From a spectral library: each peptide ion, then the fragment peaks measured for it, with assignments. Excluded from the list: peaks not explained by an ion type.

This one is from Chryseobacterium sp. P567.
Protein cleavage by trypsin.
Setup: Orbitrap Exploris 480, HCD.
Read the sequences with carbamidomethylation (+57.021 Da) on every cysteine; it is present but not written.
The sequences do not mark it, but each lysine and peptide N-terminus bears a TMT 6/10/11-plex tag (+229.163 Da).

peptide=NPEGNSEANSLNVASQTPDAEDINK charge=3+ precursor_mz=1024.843
<pre>
186.1233/9.1 int NV-CO
213.0871/12.0 int PD
214.1185/7.8 int NV
216.0974/5.7 int SQ
228.1337/4.4 int LN
230.1135/5.0 int QT
230.1700/19.6 cleaved tag
284.1241/4.8 int PEG
315.1660/6.2 int NSL
317.1459/7.5 int SQT
344.2130/25.6 b1
376.2758/17.4 y1
388.1827/4.7 int ASQT
413.1644/4.3 int PDAE
490.3182/38.4 y2
528.1928/9.2 int PDAED
565.7969/14.2 y8++
570.3084/18.1 b3
603.4022/32.7 y3
627.3299/6.5 b4
718.4294/25.7 y4
741.3717/19.1 b5
828.4037/12.3 b6
847.4708/12.2 y5
918.5076/22.3 y6
929.4571/5.3 a7
957.4456/36.0 b7
1028.4832/30.7 b8
1033.5358/8.9 y7
1130.5874/100.0 y8
1142.5261/21.4 b9
1211.5475/12.3 b10-H2O
1229.5592/13.9 b10
1231.6368/25.1 y9
1342.6514/15.2 b11
1428.6959/4.6 a12
1446.7264/12.6 y11
1456.6853/14.4 b12
1517.7677/10.5 y12
1555.7572/6.0 b13
1556.7590/6.9 b13 M+1
</pre>
Estimated confidence: secure

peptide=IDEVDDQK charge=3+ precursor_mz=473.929
<pre>
203.0668/5.0 int DD-CO
215.1021/3.2 int VD
230.1699/57.9 cleaved tag
231.0605/6.6 int DD
244.1562/9.1 y2-NH3++
315.2588/5.3 a1
343.2544/7.4 b1
376.2754/85.1 y1
458.2809/41.1 b2
487.3071/26.6 y2-NH3
504.3336/24.6 y2
559.3280/23.2 a3
569.3116/3.2 b3-H2O
587.3231/100.0 b3
601.3508/3.4 y3-H2O
602.3362/4.7 y3-NH3
619.3605/15.7 y3
658.3966/6.2 a4
686.3915/19.4 b4
716.3763/4.5 y4-H2O
734.3871/12.3 y4
783.4028/4.9 b5-H2O
801.4171/16.9 b5
916.4401/5.5 b6
</pre>
Estimated confidence: secure

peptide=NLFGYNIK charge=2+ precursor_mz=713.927
<pre>
120.0805/9.7 F immonium
136.0754/10.7 Y immonium
230.1698/100.0 cleaved tag
316.2178/13.4 a1
335.1351/2.1 int GYN
344.2127/84.2 b1
376.2752/58.5 y1
429.3017/39.2 a2
457.2965/51.6 b2
482.2031/2.4 int FGYN
489.3590/22.4 y2
576.3696/8.2 a3
586.3752/3.0 y3-NH3
603.4020/26.9 y3
604.3626/24.5 b3
661.3856/25.4 b4
704.9257/5.3 parent-H2O++
705.4128/33.4 parent-NH3++
766.4645/12.5 y4
796.4547/11.6 a5
806.4604/2.3 y5-NH3
823.4852/45.7 y5
824.4426/19.1 b5
910.4951/6.9 a6
938.4908/42.6 b6
953.5239/3.2 y6-NH3
970.5536/56.5 y6
1023.5829/5.5 a7
1051.5753/17.9 b7
1083.6385/23.0 y7
</pre>
Estimated confidence: secure

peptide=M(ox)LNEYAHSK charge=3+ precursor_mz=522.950
<pre>
110.0711/99.6 H immonium
136.0756/81.8 Y immonium
230.1701/100.0 cleaved tag
291.6804/16.4 y3-H2O++
300.6870/32.1 y3++
336.2044/7.6 y4++
376.2755/41.2 y1
463.3072/68.9 y2
501.6167/14.6 parent-CH4SO+++
530.2766/45.6 y7-H2O++
540.3340/11.6 b3-CH4SO
596.2869/24.0 b8++
600.3658/29.2 y3
604.3334/7.0 b3
669.3783/32.6 b4-CH4SO
671.3993/14.5 y4
733.3745/14.8 b4
832.4370/18.6 b5-CH4SO
896.4335/6.1 b5
903.4797/19.2 b6-CH4SO
</pre>
Estimated confidence: secure

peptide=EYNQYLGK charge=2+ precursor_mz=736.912
<pre>
136.0755/26.2 Y immonium
230.1701/100.0 cleaved tag
331.2178/15.6 a1
359.2127/32.9 b1
376.2760/45.1 y1
433.2971/31.5 y2
494.2785/7.5 a2
522.2765/14.6 b2
546.3795/24.3 y3
636.3182/12.8 b3
709.4454/15.5 y4
727.8995/9.7 parent-H2O++
728.3969/31.3 parent-NH3++
764.3743/24.9 b4
837.4948/9.0 y5
899.4389/9.6 a5
927.4393/23.8 b5
951.5480/10.6 y6
1040.5205/20.4 b6
1114.6062/20.0 y7
</pre>
Estimated confidence: secure